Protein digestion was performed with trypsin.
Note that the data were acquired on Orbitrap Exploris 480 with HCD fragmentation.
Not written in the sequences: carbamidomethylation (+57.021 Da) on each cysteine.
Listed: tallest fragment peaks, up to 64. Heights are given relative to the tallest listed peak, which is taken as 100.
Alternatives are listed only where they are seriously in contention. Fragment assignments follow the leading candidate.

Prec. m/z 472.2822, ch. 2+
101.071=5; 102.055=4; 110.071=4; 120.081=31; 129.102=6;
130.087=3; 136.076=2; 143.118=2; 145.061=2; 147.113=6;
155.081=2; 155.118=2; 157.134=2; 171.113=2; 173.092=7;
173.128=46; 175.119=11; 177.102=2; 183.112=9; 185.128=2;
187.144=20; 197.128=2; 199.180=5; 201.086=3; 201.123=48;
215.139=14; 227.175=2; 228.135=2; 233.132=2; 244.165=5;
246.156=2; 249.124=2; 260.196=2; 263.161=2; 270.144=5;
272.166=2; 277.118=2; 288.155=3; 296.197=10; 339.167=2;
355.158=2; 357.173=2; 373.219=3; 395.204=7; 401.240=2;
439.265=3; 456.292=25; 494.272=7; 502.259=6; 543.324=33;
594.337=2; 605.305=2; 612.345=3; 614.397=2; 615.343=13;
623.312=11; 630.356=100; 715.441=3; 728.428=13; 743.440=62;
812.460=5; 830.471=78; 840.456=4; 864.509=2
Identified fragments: 175.119 y1, 246.156 y2, 456.292 y4, 543.324 y5, 272.166 y5^2, 630.356 y6, 743.440 y7, 830.471 y8, 201.123 b2, 401.240 b4, 439.265 y4-NH3, 263.161 y5-H2O^2, 612.345 y6-H2O, 812.460 y8-H2O, 183.112 b2-H2O, 296.197 b3-H2O, 173.128 a2, 157.134 int(IA-CO), 185.128 int(IA), 270.144 int(SIS-H2O), 288.155 int(SIS)
First choice: ISISSPIAR
Estimated probability: 0.99
Chemical formula: C41H74N12O13; Monoisotopic mass: 942.5498 Da; Mass error: +0.0 ppm; Matched intensity: 67%; Bond coverage: 7 of 8; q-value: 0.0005